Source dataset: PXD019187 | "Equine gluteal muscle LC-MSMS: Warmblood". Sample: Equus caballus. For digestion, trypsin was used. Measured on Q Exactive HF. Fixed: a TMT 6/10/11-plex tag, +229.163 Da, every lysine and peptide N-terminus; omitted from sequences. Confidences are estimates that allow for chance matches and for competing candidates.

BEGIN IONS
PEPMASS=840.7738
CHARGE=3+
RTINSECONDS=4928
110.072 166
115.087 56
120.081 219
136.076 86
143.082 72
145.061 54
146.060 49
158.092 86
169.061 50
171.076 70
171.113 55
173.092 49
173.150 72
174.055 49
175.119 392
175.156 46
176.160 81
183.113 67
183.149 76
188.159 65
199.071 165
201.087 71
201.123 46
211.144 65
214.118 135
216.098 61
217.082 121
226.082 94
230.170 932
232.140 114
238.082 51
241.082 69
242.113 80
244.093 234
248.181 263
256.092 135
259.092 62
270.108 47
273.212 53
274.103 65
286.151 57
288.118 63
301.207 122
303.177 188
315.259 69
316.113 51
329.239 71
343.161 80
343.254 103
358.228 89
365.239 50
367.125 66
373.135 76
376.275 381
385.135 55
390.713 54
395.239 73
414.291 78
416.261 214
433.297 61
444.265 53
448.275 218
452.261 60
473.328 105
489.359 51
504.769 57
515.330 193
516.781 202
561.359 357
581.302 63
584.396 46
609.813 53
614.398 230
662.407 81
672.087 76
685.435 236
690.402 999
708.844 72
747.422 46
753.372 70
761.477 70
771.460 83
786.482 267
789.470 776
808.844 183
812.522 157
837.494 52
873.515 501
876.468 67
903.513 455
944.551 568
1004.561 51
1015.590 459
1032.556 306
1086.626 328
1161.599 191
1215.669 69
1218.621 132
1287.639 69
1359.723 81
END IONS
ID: AFLEVNEEGSEAAASTAVVIAGR
Confidence in the match: 99%
Other candidates: none close
PTMs: only the fixed ones; Formula: C106[13C]4H179N28[15N]O38; Calculated monoisotopic mass: 2519.3070 Da; Share of listed intensity explained: 73%; Bond coverage: 22 of 22; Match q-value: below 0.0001; Stretches of unproven order: none
Ion assignments: 690.40 b4; 230.17 cleaved tag; 789.47 b5; 944.55 y10; 873.52 y9; 1015.59 y11; 903.51 b6; 175.12 y1; 561.36 b3; 1086.63 y12; 1032.56 b7; 786.48 y8; 685.44 y7; 244.09 internal NE; 614.40 y6; 120.08 immonium F; 448.28 b2; 416.26 y4; 515.33 y5; 1161.60 b8; 303.18 y3; 199.07 internal SE-H2O; 256.09 internal EGS-H2O; 214.12 internal VN; 1218.62 b9; 301.21 b1; 217.08 internal SE; 232.14 y2; 226.08 internal NE-H2O; 158.09 y1-NH3; 771.46 b5-H2O; 1359.72 y15; 662.41 a4; 343.16 internal EVN; 373.14 internal NEE; 143.08 internal AA; 201.09 internal EA; 761.48 a5; 1287.64 b10-H2O; 1215.67 y13; 241.08 internal EE-H2O; 274.10 internal EGS; 288.12 internal SEA; 259.09 internal EE; 216.10 internal NE-CO; 286.15 y3-NH3; 115.09 internal AA-CO; 171.11 internal AV; 145.06 internal GS; 273.21 a1; 1004.56 a7; 316.11 internal EEG; 173.09 internal TA; 270.11 internal SEA-H2O